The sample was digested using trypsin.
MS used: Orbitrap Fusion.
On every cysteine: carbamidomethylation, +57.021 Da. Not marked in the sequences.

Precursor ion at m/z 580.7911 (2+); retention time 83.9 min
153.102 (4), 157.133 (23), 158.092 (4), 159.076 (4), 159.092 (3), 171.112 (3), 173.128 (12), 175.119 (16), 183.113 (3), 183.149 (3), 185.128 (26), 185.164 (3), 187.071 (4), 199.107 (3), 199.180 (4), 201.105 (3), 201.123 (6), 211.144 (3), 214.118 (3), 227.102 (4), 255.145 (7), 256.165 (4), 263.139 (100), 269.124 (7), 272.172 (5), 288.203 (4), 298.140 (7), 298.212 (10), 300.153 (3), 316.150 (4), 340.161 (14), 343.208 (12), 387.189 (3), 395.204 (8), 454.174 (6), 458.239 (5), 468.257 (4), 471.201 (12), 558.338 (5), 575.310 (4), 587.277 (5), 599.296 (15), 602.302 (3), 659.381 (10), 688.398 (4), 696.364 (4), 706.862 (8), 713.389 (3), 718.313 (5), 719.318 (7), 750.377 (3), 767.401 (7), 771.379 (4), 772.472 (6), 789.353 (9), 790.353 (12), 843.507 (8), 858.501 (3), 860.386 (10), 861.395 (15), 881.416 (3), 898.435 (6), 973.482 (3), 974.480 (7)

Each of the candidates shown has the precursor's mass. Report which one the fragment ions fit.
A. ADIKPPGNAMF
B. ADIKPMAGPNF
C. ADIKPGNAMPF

Answer: C (ADIKPGNAMPF). Matched b and y ions per candidate: 2 for A, 2 for B and 6 for C.

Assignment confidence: confident, 99%
Assignments: 159.076 [a2]; 187.071 [b2]; 263.139 [y2]; 269.124 [internal PGN]; 300.153 [b3]; 340.161 [internal PGNA]; 471.201 [internal PGNAM]; 696.364 [b7]; 750.377 [b8-NH3]; 767.401 [b8]; 881.416 [b9-NH3]; 898.435 [b9]